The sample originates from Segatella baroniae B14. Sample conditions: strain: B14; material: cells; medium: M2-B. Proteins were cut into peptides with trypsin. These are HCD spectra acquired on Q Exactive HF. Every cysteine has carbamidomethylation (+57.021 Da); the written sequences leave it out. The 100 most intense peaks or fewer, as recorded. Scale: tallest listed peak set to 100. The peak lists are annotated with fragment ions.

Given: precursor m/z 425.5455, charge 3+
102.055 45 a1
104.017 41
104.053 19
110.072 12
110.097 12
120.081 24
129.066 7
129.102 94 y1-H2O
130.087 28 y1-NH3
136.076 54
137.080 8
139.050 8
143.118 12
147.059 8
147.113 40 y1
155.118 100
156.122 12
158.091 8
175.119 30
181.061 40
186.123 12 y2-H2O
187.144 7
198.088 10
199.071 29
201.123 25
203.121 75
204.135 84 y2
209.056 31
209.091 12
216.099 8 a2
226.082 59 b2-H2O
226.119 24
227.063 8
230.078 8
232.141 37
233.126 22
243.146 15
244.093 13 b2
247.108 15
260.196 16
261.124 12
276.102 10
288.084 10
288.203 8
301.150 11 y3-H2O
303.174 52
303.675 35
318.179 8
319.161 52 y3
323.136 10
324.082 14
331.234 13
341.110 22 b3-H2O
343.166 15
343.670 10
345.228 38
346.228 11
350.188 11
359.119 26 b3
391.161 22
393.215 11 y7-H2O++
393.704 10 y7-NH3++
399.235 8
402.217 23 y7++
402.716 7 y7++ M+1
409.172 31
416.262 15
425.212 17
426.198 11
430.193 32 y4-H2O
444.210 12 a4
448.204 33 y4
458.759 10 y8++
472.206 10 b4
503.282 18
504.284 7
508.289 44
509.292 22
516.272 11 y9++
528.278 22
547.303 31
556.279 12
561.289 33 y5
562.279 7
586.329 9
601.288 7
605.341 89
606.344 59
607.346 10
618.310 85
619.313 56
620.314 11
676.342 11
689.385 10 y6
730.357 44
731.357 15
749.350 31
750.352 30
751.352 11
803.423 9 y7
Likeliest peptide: ENDLNKLEDGK (confidence 0.99)
PTMs: none | Elemental formula: C52H87N15O22 | Calculated monoisotopic mass: 1273.6150 Da | Explained intensity: 29% | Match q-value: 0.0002 | Protein match: Uncharacterized protein (PBR_2624, D8DYX9) | Order taken from the database: E1-N2